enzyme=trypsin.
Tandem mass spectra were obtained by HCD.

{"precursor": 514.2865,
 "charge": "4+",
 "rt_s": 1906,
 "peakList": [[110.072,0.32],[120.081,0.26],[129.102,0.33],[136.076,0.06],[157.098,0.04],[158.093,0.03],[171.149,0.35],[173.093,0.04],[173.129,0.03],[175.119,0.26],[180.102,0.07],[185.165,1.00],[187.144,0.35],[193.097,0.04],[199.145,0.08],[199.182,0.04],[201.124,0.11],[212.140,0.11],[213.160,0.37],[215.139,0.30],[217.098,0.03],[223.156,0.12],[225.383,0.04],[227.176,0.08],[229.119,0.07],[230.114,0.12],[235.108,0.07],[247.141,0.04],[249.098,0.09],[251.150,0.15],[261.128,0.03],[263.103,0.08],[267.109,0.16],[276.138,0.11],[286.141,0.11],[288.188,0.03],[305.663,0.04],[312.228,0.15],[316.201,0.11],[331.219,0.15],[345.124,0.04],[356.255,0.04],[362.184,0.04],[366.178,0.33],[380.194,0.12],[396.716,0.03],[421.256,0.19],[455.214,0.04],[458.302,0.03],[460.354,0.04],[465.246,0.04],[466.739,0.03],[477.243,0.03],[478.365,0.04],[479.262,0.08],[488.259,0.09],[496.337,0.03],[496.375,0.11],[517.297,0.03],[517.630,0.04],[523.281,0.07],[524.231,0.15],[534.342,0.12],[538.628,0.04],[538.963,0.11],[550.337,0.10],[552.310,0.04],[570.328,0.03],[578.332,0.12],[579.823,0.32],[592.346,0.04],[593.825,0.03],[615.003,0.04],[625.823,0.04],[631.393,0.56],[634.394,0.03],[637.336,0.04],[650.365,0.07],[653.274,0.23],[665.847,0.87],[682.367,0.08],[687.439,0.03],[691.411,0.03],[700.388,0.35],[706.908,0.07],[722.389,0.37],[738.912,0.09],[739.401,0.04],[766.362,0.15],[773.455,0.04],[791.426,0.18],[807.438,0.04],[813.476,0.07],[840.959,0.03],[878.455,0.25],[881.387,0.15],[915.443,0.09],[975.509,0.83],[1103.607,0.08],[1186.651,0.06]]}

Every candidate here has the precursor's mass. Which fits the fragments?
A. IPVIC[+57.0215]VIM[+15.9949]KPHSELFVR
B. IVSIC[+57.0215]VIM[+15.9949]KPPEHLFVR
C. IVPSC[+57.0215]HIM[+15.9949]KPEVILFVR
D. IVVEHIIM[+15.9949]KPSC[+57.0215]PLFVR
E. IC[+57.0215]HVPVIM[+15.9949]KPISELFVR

The answer is D. b and y ions matched: 3 for A, 4 for B, 4 for C, 20 for D and 3 for E.

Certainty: 99%
Fragment matches:
y1 175.119
y3 421.256
y4 534.342
y5 631.393
y5++ 316.201
y6 791.426
y7 878.455
y8 975.509
y8++ 488.259
y9 1103.607
y9++ 552.310
y10++ 625.823
y11++ 682.367
y12++ 738.912
y13++ 807.438
y13+++ 538.628
b2 213.160
b3 312.228
b5 578.332
b6 691.411
y1-NH3 158.093
y10-CH4SO++ 593.825
y11-CH4SO++ 650.365
y12-CH4SO++ 706.908
a2 185.165
a5 550.337
int. PSC[+57.0215] 345.124
int. EHI-H2O 362.184
int. VEH 366.178
int. EHI 380.194
int. VVEH 465.246
int. VEHI 479.262
imm(H) 110.072
imm(F) 120.081